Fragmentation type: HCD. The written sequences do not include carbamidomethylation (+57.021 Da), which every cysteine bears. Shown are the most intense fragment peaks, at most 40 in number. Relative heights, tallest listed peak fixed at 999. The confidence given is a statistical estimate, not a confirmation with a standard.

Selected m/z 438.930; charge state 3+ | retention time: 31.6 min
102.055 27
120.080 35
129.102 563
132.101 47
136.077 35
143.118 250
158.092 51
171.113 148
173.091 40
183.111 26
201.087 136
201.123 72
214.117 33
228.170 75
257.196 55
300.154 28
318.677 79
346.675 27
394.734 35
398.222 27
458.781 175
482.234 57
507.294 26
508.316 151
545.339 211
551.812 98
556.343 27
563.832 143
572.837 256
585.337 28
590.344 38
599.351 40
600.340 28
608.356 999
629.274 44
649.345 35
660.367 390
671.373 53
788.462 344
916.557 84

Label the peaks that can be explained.
imm. E: 102.06
y1: 132.10
a2: 143.12
b2: 171.11
int AE-CO: 173.09
int AE: 201.09
y2-H2O: 201.12
int VK: 228.17
int KK: 257.20
b3: 300.15
y7++: 394.73
y8++: 458.78
y9++: 508.32
y5: 545.34
y10-H2O++: 563.83
y10++: 572.84
y11-H2O++: 599.35
y11++: 608.36
y6: 660.37
y7: 788.46
y8: 916.56

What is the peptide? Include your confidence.
1) VAEVKKN(+0.98)GRISL (secure)